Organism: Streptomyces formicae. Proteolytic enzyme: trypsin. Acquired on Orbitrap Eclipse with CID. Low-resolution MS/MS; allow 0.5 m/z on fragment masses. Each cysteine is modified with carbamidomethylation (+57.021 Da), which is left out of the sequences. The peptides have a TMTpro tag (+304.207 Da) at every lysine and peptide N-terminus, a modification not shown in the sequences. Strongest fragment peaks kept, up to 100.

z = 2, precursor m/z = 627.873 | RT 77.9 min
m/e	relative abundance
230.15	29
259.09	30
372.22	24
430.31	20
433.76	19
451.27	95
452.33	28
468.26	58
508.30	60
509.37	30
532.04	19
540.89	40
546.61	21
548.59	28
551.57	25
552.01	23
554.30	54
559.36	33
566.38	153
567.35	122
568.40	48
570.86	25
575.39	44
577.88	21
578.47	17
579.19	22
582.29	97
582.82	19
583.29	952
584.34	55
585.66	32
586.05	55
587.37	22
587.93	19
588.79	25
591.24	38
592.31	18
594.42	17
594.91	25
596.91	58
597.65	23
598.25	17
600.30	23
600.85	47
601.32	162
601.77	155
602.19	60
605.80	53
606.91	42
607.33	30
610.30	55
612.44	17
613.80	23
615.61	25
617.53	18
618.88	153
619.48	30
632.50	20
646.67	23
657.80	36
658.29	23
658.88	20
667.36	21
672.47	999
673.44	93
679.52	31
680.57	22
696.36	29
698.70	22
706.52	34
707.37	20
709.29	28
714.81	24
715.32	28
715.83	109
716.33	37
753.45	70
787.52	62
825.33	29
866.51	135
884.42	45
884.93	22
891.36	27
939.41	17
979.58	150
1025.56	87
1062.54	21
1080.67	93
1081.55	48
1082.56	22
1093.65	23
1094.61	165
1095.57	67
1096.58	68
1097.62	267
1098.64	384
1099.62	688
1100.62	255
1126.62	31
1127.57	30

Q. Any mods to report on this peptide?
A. No modification to report.

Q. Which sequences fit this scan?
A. YDLGLLTR (very high, 99%)

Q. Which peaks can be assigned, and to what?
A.
* 559.36 = y5
* 672.47 = y6 +L
* 787.52 = y7 +D
* 468.26 = b1 +Y
* 583.29 = b2 +D
* 696.36 = b3 +L
* 753.45 = b4 +G
* 866.51 = b5 +L
* 979.58 = b6 +L
* 1080.67 = b7 +T
* 372.22 = y3-NH3
* 618.88 = parent-H2O(2+)
* 584.34 = b2 isotope
* 673.44 = y6 isotope
* 1081.55 = b7 isotope